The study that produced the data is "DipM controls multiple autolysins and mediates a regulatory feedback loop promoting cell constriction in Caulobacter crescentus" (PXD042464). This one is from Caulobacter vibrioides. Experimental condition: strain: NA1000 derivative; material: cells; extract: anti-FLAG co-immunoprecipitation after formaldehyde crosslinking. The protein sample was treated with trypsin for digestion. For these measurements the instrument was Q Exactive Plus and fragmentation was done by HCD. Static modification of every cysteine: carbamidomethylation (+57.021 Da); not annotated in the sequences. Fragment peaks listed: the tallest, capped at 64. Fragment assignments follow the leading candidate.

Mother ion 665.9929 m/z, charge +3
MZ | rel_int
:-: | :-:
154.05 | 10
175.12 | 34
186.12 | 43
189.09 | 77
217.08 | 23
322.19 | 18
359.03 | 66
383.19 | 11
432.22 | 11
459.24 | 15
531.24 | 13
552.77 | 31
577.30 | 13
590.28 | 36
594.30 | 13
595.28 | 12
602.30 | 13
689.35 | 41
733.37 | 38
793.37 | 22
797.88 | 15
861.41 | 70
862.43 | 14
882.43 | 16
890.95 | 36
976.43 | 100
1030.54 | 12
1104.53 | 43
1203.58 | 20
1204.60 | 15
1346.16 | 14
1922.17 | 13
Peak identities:
mz,ion
175.12,y1
322.19,y2
459.24,y3
590.28,y4
689.35,y5
861.41,y7
976.43,y8
1104.53,y9
552.77,y9²⁺
1203.58,y10
602.30,y10²⁺
733.37,y12²⁺
797.88,y13²⁺
217.08,b2
531.24,b5
793.37,b7
189.09,a2
186.12,internal GK
Candidate: SEGKEYVVKDGDVMHFR
P(correct): 0.99
Error: +2.4 ppm; Explained intensity: 72%; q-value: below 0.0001; Protein match: Ribosome-binding ATPase YchF (ychF, A0A0H3C709); Position in protein: 347-363; Measured neutral mass: 1994.957 Da; Order taken from the database: S1-E2, G3-K4, Y6-V7, G11-D12